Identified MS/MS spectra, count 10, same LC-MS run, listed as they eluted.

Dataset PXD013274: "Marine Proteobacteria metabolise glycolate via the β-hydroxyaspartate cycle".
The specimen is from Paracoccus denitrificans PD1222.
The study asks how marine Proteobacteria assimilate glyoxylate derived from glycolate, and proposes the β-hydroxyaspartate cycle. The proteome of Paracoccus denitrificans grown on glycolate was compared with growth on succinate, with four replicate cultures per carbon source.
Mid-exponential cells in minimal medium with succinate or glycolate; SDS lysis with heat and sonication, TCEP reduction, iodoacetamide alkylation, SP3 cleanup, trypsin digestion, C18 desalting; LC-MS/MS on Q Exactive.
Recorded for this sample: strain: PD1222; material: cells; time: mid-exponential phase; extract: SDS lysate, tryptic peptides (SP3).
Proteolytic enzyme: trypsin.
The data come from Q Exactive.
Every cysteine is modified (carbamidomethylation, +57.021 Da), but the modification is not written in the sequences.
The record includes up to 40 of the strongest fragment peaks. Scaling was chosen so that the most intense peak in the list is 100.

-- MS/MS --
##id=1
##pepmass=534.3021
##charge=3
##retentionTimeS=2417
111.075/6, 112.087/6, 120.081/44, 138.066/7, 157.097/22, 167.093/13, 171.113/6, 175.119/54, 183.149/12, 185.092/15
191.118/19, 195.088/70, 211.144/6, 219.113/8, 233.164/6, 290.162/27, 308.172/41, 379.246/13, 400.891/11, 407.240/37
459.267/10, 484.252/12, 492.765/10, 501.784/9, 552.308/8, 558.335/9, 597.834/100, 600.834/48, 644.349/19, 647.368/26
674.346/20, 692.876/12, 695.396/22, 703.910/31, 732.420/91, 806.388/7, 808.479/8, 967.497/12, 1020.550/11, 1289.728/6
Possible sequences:
* HGLVPLPGRPVTSDR, 99%
Monoisotopic mass: 1599.8845 Da | Precursor neutral mass: 1599.884 Da
Fragment assignments:
immonium R-NH3	112.09
a2	167.09
internal GL	171.11
y1	175.12
internal PL-CO	183.15
b2	195.09
internal PL	211.14
b3-H2O	290.16
b3	308.17
a4	379.25
b4	407.24
y9-NH3++	484.25
y9++	492.77
y11++	597.83
y12++	647.37
y6	674.35
y13-NH3++	695.40
y13++	703.91
y14++	732.42
y9-NH3	967.50

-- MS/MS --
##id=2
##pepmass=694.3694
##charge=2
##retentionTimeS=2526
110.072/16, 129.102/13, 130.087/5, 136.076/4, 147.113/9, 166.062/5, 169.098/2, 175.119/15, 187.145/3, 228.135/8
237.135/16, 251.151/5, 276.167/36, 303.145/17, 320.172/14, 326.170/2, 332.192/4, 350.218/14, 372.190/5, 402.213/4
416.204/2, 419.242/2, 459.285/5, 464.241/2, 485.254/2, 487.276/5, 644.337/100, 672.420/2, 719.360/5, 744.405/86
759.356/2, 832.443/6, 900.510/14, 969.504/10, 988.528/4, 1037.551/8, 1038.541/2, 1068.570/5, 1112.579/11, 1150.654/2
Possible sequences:
* YRVPIDPAAETR, 99%
Monoisotopic mass: 1386.7256 Da | Precursor neutral mass: 1386.724 Da
Fragment assignments:
immonium Y	136.08
internal PA	169.10
y1	175.12
y2	276.17
b2-NH3	303.15
b2	320.17
internal PID	326.17
b3-NH3	402.21
b3	419.24
y9++	485.25
y6	644.34
b6	744.41
y9	969.50
y10	1068.57
b10	1112.58
Probably mixed in: VHLHPEVDVTIK, 2+, precursor 693.89. Ions: y1 147.11, b2 237.14, b3 350.22, b4 487.28, y8 900.51, y10 1150.65

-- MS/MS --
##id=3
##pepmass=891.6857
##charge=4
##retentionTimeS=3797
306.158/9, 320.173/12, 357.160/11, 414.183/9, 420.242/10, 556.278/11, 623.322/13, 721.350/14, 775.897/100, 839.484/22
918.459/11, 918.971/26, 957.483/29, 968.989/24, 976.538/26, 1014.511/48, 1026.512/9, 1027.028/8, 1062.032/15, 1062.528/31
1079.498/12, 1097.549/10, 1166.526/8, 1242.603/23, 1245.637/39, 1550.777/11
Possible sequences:
* YRPPAETAAGPMQAADTWVPAHPGDHPPAAATGVR, 90%
Monoisotopic mass: 3562.7164 Da | Precursor neutral mass: 3562.714 Da
Fragment assignments:
internal PAH	306.16
b2	320.17
internal PMQ	357.16
internal GPMQ	414.18
y9++	420.24
b11++	556.28
y13++	623.32
b14++	721.35
y16++	775.90
y9	839.48
y18++	918.46
b9	957.48
y19++	968.99
y10	976.54
b10	1014.51
y20++	1026.51
y21++	1062.03
y21++ isotope	1062.53
y22++	1097.55
b12	1242.60
y13	1245.64
y16	1550.78

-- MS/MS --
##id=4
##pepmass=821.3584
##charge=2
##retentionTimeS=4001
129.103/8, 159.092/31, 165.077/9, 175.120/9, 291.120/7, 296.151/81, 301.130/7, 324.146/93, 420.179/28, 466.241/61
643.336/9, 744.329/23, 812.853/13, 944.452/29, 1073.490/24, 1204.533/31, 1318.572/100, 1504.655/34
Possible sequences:
* HWNMESIYDYGAR, 99%
Monoisotopic mass: 1640.7042 Da | Precursor neutral mass: 1640.702 Da
Fragment assignments:
immonium W	159.09
y1	175.12
a2	296.15
internal WN	301.13
b2	324.15
b3-H2O	420.18
y4	466.24
y6	744.33
prec-NH3++	812.85
y8	944.45
y9	1073.49
y10	1204.53
y11	1318.57
y12	1504.66

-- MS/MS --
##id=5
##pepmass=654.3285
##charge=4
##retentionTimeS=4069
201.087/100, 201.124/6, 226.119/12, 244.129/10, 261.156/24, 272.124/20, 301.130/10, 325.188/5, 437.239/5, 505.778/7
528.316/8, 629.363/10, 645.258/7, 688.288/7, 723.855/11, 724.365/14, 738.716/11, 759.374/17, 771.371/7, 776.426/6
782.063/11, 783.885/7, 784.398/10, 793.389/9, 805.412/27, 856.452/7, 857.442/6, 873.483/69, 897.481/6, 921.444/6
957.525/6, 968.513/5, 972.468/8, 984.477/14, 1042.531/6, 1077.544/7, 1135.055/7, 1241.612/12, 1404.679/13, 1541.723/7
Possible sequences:
* AEAEALRDQIASGEYHPFTGPLNK, 99%
Monoisotopic mass: 2613.2823 Da | Precursor neutral mass: 2613.285 Da
Fragment assignments:
b2	201.09
a3	244.13
y2	261.16
b3	272.12
internal YH	301.13
internal PLN	325.19
y9++	505.78
y5	528.32
y6	629.36
y13++	723.86
b7-NH3	724.37
y20+++	738.72
y14++	759.37
y7	776.43
y22+++	805.41
y8-NH3	856.45
y8	873.48
b9	984.48

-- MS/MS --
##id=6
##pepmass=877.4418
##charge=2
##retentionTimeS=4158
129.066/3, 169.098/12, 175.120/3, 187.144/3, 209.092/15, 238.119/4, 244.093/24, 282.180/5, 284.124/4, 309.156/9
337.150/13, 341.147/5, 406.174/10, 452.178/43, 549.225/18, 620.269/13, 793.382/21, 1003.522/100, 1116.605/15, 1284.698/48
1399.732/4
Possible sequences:
* EPGADPALPLPEYQTR, 90%
Monoisotopic mass: 1752.8683 Da | Precursor neutral mass: 1752.869 Da
Fragment assignments:
internal GA	129.07
internal PA	169.10
y1	175.12
b2-H2O	209.09
internal GAD	244.09
internal PAL	282.18
b3	284.12
b4-H2O	337.15
internal PGAD	341.15
b5-H2O	452.18
b7-H2O	620.27
y6	793.38
y8	1003.52
y9	1116.61
y11	1284.70
y12	1399.73

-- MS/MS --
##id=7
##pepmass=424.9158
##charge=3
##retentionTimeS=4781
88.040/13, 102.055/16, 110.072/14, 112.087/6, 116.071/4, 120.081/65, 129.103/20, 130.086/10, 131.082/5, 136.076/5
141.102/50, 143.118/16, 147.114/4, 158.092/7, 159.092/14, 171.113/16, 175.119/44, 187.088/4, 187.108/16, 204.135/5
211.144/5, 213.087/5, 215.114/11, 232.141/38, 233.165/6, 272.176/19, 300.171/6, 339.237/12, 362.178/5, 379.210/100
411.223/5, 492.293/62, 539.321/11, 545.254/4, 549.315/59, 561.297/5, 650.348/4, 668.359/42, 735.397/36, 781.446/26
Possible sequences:
* KPLAEELLFGR, 99%
Monoisotopic mass: 1271.7238 Da | Precursor neutral mass: 1271.726 Da
Fragment assignments:
immonium E	102.06
immonium R-NH3	112.09
immonium F	120.08
y1-NH3	158.09
y1	175.12
internal PL	211.14
y2-NH3	215.11
y2	232.14
b3	339.24
y3	379.21
internal PLAE	411.22
y4	492.29
b5	539.32
b6-H2O	650.35
b6	668.36
b7	781.45

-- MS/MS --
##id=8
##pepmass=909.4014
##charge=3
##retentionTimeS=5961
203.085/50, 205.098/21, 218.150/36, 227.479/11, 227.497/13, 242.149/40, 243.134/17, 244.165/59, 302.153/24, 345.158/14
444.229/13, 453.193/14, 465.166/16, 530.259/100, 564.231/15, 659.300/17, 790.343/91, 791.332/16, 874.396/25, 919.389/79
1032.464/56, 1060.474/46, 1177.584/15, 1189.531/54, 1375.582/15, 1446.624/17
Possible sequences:
* DGYEVTGGEATLDGESLLEMEPEER, 90%
Monoisotopic mass: 2725.1913 Da | Precursor neutral mass: 2725.182 Da
Fragment assignments:
internal LE	243.13
b4	465.17
y4	530.26
b5	564.23
y5	659.30
y6	790.34
y15++	874.40
y7	919.39
y8	1032.46

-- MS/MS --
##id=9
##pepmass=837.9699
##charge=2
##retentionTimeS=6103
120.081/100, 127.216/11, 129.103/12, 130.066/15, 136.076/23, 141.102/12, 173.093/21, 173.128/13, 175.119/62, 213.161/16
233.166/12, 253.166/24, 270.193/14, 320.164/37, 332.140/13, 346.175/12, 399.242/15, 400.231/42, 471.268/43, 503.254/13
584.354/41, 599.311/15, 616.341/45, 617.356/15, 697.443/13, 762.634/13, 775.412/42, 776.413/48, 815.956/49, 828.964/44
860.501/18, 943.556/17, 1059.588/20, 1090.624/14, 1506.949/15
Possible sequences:
* LREWFLTLPGVTSR, 90%
Monoisotopic mass: 1673.9253 Da | Precursor neutral mass: 1673.925 Da
Fragment assignments:
immonium F	120.08
y1	175.12
b2-NH3	253.17
b2	270.19
y3-NH3	346.18
y6-NH3	599.31
y6	616.34
prec-H2O++	828.96
y9	943.56
b8	1059.59
y10	1090.62

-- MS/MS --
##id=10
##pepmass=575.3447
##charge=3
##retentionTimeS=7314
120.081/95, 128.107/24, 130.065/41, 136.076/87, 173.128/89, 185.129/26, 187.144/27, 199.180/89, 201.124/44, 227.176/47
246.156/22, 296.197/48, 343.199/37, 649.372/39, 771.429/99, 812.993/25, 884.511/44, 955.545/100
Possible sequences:
* VTLLASALALHQLFAR, 90%
Monoisotopic mass: 1723.0145 Da | Precursor neutral mass: 1723.012 Da
Fragment assignments:
immonium F	120.08
a2	173.13
internal LA	185.13
internal LL-CO	199.18
b2	201.12
internal LL	227.18
y2	246.16
b3-H2O	296.20
internal LASA	343.20
y12++	649.37
y6	771.43
y7	884.51
y8	955.55